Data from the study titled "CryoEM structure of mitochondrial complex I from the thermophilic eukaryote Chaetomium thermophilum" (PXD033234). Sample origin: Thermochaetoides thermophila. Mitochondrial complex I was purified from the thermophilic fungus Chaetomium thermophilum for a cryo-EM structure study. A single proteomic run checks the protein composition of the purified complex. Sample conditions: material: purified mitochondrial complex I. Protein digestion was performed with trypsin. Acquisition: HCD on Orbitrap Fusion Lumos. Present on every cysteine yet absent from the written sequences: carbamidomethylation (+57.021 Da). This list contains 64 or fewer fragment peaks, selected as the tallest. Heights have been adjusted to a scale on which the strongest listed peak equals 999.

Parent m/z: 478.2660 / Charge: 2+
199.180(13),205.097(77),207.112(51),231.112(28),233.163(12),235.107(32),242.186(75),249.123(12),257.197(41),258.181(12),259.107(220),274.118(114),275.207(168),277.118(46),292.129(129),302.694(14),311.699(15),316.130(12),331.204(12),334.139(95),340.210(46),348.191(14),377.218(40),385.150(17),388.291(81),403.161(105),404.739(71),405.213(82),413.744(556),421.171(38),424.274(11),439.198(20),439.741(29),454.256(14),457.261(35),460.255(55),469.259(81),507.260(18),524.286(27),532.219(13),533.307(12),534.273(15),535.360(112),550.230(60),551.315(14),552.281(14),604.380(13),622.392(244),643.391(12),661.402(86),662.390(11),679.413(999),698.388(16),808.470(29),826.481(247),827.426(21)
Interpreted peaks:
  205.097 internal FG
  207.112 internal SF-CO
  235.107 internal SF
  242.186 internal LK
  249.123 a2
  257.197 y2-H2O
  258.181 y2-NH3
  259.107 b2-H2O
  274.118 internal FGS-H2O
  275.207 y2
  277.118 b2
  292.129 internal FGS
  302.694 y5-H2O^2
  311.699 y5^2
  316.130 b3-H2O
  331.204 y6-H2O^2
  334.139 b3
  340.210 y6^2
  348.191 internal SFL
  388.291 y3
  403.161 b4-H2O
  404.739 y7-H2O^2
  405.213 b7^2
  413.744 y7^2
  421.171 b4
  439.198 internal FGSF
  469.259 p-H2O^2
  535.360 y4
  550.230 b5-H2O
  604.380 y5-H2O
  622.392 y5
  661.402 y6-H2O
  662.390 y6-NH3
  679.413 y6
  808.470 y7-H2O
  826.481 y7
ID: [+42.0106]-SFGSFLKK
Assignment confidence: very strong, 99%
Not ruled out: nothing close
Mods: acetylation on the N-terminus | Chemical formula: C46H70N10O12 | Calculated monoisotopic mass: 954.5175 Da | Matched intensity: 91% | Bond coverage: 7 of 7 | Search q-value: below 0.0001 | Source protein: Phospholipase (CTHT_0038480, G0S8L2)